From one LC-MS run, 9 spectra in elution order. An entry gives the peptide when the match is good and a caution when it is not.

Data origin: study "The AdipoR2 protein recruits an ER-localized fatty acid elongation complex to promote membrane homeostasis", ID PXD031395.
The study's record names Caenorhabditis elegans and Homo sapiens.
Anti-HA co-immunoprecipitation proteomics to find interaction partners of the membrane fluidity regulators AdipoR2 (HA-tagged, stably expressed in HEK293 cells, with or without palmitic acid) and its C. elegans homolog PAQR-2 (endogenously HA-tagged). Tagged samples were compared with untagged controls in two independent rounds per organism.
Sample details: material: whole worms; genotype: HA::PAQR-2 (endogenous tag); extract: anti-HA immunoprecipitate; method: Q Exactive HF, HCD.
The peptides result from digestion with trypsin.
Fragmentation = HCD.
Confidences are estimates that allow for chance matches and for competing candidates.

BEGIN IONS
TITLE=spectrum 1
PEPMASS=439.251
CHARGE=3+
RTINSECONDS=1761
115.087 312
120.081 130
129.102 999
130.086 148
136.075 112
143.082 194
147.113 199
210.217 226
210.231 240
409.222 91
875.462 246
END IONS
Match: KKLEGELEELK
Certainty: 65%
Observed mass: 1314.731 Da
Identified fragments:
| m/z | ion |
|---|---|
| 129.102 | b2^2 |
| 130.086 | y1-17 |
| 147.113 | y1 |
| 409.222 | y7^2 |

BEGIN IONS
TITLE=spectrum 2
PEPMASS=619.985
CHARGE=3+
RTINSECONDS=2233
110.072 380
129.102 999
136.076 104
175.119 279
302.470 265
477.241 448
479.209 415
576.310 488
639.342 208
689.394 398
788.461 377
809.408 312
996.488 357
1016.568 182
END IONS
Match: M[Oxidation]DKSQVHDIVLVGGSTR
Certainty: 90%
Formula: C77H132N24O27S; Intensity explained: 57%; Protein match: Heat shock protein hsp-1 (hsp-1, P09446); Observed mass: 1856.933 Da; Order not shown by the fragments: M1-H7, G13-T16
Identified fragments:
| m/z | ion |
|---|---|
| 110.072 | imm. H |
| 175.119 | y1 |
| 477.241 | y5 |
| 479.209 | b8^2 |
| 576.310 | y6 |
| 689.394 | y7 |
| 788.461 | y8 |
| 1016.568 | y10 |

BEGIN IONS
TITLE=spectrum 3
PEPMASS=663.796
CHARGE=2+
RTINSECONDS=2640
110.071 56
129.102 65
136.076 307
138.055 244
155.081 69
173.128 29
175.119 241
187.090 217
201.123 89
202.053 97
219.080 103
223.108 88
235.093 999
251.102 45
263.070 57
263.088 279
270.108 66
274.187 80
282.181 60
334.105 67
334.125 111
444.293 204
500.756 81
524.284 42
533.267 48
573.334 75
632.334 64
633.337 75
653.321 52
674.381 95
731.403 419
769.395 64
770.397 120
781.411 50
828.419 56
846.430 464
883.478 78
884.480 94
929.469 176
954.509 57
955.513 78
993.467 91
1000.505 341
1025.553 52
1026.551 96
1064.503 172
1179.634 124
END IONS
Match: C[Methylthio]IAM[Oxidation]DGTEGLVR
Certainty: 99%
Formula: C52H91N15O19S3; Intensity explained: 61%; Protein match: ATP synthase subunit beta, mitochondrial (atp-2, P46561); Observed mass: 1325.577 Da; Order not shown by the fragments: C1-I2, G9-L10
Identified fragments:
| m/z | ion |
|---|---|
| 175.119 | y1 |
| 219.080 | int. AM[Oxidation] |
| 235.093 | a2 |
| 263.070 | int. M[Oxidation]D |
| 263.088 | b2 |
| 274.187 | y2 |
| 334.105 | int. AM[Oxidation]D |
| 334.125 | b3 |
| 444.293 | y4 |
| 573.334 | y5 |
| 674.381 | y6 |
| 731.403 | y7 |
| 828.419 | y8-18 |
| 846.430 | y8 |
| 929.469 | y9-64 |
| 993.467 | y9 |
| 1000.505 | y10-64 |
| 1064.503 | y10 |

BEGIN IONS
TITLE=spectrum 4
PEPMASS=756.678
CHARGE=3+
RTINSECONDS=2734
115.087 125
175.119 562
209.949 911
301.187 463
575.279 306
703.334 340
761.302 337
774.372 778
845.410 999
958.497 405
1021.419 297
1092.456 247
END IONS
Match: ADRDESSPYAAM[Oxidation]LAAQDVADR
Certainty: 90%
Formula: C92H146N28O37S; Intensity explained: 74%; Protein match: Small ribosomal subunit protein uS11 (rps-14, P48150); Observed mass: 2267.012 Da; Order not shown by the fragments: A1-S7, P8-Y9, A11-M12, D17-D20
Identified fragments:
| m/z | ion |
|---|---|
| 175.119 | y1 |
| 575.279 | y5 |
| 703.334 | y6 |
| 761.302 | b7 |
| 774.372 | y7 |
| 845.410 | y8 |
| 958.497 | y9 |
| 1021.419 | b9 |
| 1092.456 | b10 |

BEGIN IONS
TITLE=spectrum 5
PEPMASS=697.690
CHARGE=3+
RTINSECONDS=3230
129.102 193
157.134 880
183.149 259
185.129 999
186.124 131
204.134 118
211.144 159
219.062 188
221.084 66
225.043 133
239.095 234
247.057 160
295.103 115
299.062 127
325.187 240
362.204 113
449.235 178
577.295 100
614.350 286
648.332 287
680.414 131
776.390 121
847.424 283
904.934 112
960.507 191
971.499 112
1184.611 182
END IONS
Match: AIVPC[Methylthio]TTGKDVIAQAQSGTGK
Certainty: 90%
Formula: C87H151N25O30S2; Intensity explained: 65%; Protein match: Eukaryotic initiation factor 4A (inf-1, P27639); Observed mass: 2090.048 Da; Order not shown by the fragments: A1-I2, V3-V11, G18-T19, G20-K21
Identified fragments:
| m/z | ion |
|---|---|
| 129.102 | y1-18 |
| 157.134 | a2 |
| 185.129 | b2 |
| 186.124 | y2-18 |
| 204.134 | y2 |
| 219.062 | int. PC[Methylthio]-28 |
| 247.057 | int. PC[Methylthio] |
| 362.204 | y4 |
| 449.235 | y5 |
| 577.295 | y6 |
| 648.332 | y7 |
| 776.390 | y8 |
| 847.424 | y9 |
| 960.507 | y10 |

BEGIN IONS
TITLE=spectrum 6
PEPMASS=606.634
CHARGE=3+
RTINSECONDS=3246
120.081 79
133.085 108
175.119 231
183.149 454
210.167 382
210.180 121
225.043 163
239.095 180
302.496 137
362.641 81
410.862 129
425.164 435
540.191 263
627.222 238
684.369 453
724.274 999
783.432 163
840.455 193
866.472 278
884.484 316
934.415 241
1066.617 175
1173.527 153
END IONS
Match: IGRIEDVTPIPSDC[Methylthio]TR
Certainty: 99%
Formula: C75H128N22O26S2; Intensity explained: 62%; Protein match: Small ribosomal subunit protein uS11 (rps-14, P48150); Observed mass: 1816.880 Da; Order not shown by the fragments: I1-D6, P9-I10, C14-T15
Identified fragments:
| m/z | ion |
|---|---|
| 175.119 | y1 |
| 362.641 | y6^2 |
| 425.164 | y3 |
| 540.191 | y4 |
| 627.222 | y5 |
| 684.369 | b6 |
| 724.274 | y6 |
| 783.432 | b7 |
| 866.472 | b8-18 |
| 884.484 | b8 |
| 934.415 | y8 |

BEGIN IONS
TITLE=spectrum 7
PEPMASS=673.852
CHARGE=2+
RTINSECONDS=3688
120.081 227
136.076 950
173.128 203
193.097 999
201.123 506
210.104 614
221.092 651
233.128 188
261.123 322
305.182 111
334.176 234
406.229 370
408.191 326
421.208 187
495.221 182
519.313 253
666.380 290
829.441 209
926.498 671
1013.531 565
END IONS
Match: GYISPYFITSAK
Certainty: 99%
Formula: C65H95N13O18; Intensity explained: 90%; Protein match: Chaperonin homolog Hsp-60, mitochondrial (hsp-60, P50140); Observed mass: 1345.689 Da; Order not shown by the fragments: G1-Y2, S10-K12
Identified fragments:
| m/z | ion |
|---|---|
| 120.081 | imm. F |
| 136.076 | imm. Y |
| 193.097 | a2 |
| 201.123 | y2-17 |
| 221.092 | b2 |
| 233.128 | int. PY-28 |
| 261.123 | int. PY |
| 305.182 | y3 |
| 334.176 | b3 |
| 406.229 | y4 |
| 408.191 | int. PYF |
| 421.208 | b4 |
| 495.221 | int. SPYF |
| 519.313 | y5 |
| 666.380 | y6 |
| 829.441 | y7 |
| 926.498 | y8 |
| 1013.531 | y9 |

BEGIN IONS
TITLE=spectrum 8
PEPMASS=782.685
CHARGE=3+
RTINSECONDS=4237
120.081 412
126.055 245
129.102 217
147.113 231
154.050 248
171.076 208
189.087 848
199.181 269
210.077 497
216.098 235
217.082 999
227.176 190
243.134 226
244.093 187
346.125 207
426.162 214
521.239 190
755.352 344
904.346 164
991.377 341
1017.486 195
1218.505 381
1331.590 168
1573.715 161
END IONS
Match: SEEAGADILELNLSC[Methylthio]PHGMGEK
Certainty: 90%
Formula: C96H156N26O36S3; Intensity explained: 69%; Protein match: Dihydropyrimidine dehydrogenase [NADP(+)] (dpyd-1, Q18164); Observed mass: 2345.033 Da; Order not shown by the fragments: S1-E2, A4-I8, L9-E10, N12-L13, P16-H17, G18-E21
Identified fragments:
| m/z | ion |
|---|---|
| 129.102 | y1-18 |
| 147.113 | y1 |
| 189.087 | a2 |
| 199.181 | int. IL-28 |
| 217.082 | b2 |
| 227.176 | int. IL |
| 243.134 | int. LE |
| 244.093 | int. GAD |
| 346.125 | b3 |
| 521.239 | y5 |
| 755.352 | y7 |
| 904.346 | y8 |
| 991.377 | y9 |
| 1218.505 | y11 |
| 1331.590 | y12 |
| 1573.715 | y14 |

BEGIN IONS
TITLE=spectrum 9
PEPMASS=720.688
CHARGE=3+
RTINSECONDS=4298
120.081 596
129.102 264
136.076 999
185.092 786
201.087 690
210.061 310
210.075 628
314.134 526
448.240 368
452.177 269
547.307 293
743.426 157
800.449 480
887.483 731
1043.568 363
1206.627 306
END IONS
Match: [Acetyl]-AAESSYGFVYGVSGPVVTAEK
Certainty: 90%
Formula: C98H146N22O33; Intensity explained: 84%; Protein match: V-type proton ATPase catalytic subunit A (vha-13, Q9XW92); Observed mass: 2159.042 Da; Order not shown by the fragments: A1-A2, S4-V9, G11-V12, P15-V16, T18-K21
Identified fragments:
| m/z | ion |
|---|---|
| 120.081 | imm. F |
| 129.102 | y1-18 |
| 136.076 | imm. Y |
| 185.092 | b2 |
| 201.087 | int. AE |
| 314.134 | b3 |
| 448.240 | y4 |
| 547.307 | y5 |
| 743.426 | y7 |
| 800.449 | y8 |
| 887.483 | y9 |
| 1043.568 | y11 |
| 1206.627 | y12 |